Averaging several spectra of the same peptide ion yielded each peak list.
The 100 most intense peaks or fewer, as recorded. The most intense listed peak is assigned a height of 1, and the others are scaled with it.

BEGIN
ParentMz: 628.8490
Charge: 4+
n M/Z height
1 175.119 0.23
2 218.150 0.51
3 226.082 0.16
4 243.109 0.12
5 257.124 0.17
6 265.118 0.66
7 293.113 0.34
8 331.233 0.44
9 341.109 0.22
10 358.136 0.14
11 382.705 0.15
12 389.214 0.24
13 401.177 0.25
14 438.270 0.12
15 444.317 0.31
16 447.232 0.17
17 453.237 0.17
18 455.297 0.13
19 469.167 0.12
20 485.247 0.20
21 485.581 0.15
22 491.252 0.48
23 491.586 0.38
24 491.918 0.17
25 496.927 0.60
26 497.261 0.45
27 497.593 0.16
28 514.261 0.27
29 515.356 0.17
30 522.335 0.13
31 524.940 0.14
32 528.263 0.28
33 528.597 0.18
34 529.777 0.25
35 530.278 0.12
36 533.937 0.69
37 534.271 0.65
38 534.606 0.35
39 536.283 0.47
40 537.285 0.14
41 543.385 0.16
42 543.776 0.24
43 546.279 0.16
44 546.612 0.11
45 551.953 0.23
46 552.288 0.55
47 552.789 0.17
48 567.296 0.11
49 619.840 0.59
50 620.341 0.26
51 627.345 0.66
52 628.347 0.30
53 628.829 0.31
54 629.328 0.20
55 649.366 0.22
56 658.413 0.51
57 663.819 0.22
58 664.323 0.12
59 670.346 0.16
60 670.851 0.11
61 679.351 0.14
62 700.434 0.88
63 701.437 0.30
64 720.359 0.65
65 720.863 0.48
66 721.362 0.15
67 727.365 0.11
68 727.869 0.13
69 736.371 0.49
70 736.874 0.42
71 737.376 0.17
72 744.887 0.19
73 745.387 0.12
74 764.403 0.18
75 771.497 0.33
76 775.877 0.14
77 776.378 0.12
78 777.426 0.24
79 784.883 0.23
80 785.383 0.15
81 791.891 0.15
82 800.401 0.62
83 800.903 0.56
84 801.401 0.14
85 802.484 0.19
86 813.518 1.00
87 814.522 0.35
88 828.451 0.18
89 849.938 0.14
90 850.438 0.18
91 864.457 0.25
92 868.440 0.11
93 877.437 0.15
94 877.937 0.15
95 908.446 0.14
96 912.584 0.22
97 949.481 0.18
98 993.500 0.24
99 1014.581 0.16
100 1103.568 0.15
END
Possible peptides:
1) REDLLHGGAHK[Carbamyl]TNQVLGQALLAK, probability 99%
Calculated monoisotopic mass: 2511.3670 Da | Bond coverage: 12 of 22 | Stretches of unproven order: R1-D3, L5-H6, G7-A9, K11-Q14, G17-Q18, A22-K23
Assignments:
218.150	y2
257.124	internal-GQA
331.233	y3
382.705	b6^2
401.177	b3
444.317	y4
514.261	b4
515.356	y5
543.776	b10^2
700.434	y7
701.437	y7 iso1
727.869	b13-H2O^2
764.403	b6
791.891	b14-H2O^2
813.518	y8
814.522	y8 iso1
850.438	b15^2
912.584	y9
949.481	b9

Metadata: The sample was prepared from Escherichia coli. The method of fragmentation was HCD.